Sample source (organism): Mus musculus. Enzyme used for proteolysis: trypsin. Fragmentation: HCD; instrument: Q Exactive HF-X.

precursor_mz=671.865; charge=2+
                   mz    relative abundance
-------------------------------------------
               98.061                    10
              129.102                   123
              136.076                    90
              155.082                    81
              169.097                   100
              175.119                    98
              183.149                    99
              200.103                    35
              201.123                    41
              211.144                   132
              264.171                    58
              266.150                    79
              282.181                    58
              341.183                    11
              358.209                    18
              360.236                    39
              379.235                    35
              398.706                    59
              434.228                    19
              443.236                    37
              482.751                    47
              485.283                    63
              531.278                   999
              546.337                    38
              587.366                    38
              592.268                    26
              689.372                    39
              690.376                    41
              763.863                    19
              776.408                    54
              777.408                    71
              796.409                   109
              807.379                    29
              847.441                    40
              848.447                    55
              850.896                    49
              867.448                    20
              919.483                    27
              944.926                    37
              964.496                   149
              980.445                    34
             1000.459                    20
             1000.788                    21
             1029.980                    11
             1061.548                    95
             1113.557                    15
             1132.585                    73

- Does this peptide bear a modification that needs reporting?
  None to report.

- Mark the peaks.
  175.119 [y1] | 443.236 [y4] | 796.409 [y7] | 398.706 [y7^2+] | 867.448 [y8] | 434.228 [y8^2+] | 964.496 [y9] | 482.751 [y9^2+] | 1061.548 [y10] | 531.278 [y10^2+] | 1132.585 [y11] | 211.144 [b2] | 282.181 [b3] | 379.235 [b4] | 264.171 [b3-H2O] | 183.149 [a2] | 169.097 [internal PA] | 266.150 [internal PAP]

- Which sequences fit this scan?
  1. LPAPPAPQQPNGR (prob. 0.99)

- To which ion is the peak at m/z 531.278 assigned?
  m/z 531.278 is identified as y10^2+, representing the last 10 residues (PPAPQQPNGR), charge 2+.

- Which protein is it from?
  Zinc finger and BTB domain containing 10 (Zbtb10, E9Q8X5), residues 45 to 57.

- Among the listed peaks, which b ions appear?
  b2, b3 and b4.

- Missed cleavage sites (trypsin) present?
  Missed cleavages: none.